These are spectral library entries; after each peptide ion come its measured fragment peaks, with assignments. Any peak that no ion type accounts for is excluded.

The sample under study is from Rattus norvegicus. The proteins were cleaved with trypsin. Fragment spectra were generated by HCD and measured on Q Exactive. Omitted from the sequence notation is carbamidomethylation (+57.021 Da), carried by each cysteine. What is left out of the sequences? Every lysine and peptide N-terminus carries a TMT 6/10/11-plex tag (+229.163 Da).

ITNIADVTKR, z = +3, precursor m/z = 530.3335
175.119	235 y1
216.098	60 int. TN
230.170	465 whole tag
315.259	117 a1
343.254	157 b1
366.750	999 y4++
444.302	85 b2
515.351	59 y2-NH3
524.327	46 p-H2O+++
558.344	368 b3
573.345	46 y8++
616.397	117 y3-NH3
623.869	224 y9++
643.433	56 a4
671.428	133 b4
715.465	36 y4-NH3
732.491	54 y4
742.465	63 b5
830.492	51 y5-NH3
847.520	47 y5
857.491	392 b6
901.529	43 y6-NH3
918.556	85 y6
1246.729	35 y9
Match confidence: very high

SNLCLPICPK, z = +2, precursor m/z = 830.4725
230.170	780 whole tag
289.207	49 a1
317.202	197 b1
371.173	144 int. CLP
376.275	411 y1
431.246	236 b2
473.328	999 y2
516.334	229 a3
544.330	202 b3
633.358	491 y3
676.364	279 a4
704.359	720 b4
746.438	39 y4
789.448	187 a5
817.442	540 b5
843.495	696 y5
914.490	104 b6
956.572	129 y6
999.580	44 a7
1027.572	103 b7
1116.606	109 y7
1187.606	95 b8
Match confidence: very high

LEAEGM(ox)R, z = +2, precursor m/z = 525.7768
102.055	32 imm E
112.087	30 imm R-NH3
158.092	58 y1-NH3
175.119	180 y1
230.170	224 whole tag
315.177	89 y3-CH4SO
315.259	23 a1
343.254	79 b1
472.296	58 b2
493.777	999 p-CH4SO++
515.255	27 y5-CH4SO
543.332	29 b3
672.374	92 b4
729.394	83 b5
812.432	22 b6-CH4SO
Match confidence: very high

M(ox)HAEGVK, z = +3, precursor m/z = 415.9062
102.055	92 imm E
110.071	943 imm H
230.170	999 whole tag
257.636	548 b2++
293.154	210 b3++
376.275	731 y1
377.204	113 b1
450.265	316 b2-CH4SO
475.343	308 y2
514.263	322 b2
521.301	179 b3-CH4SO
Match confidence: high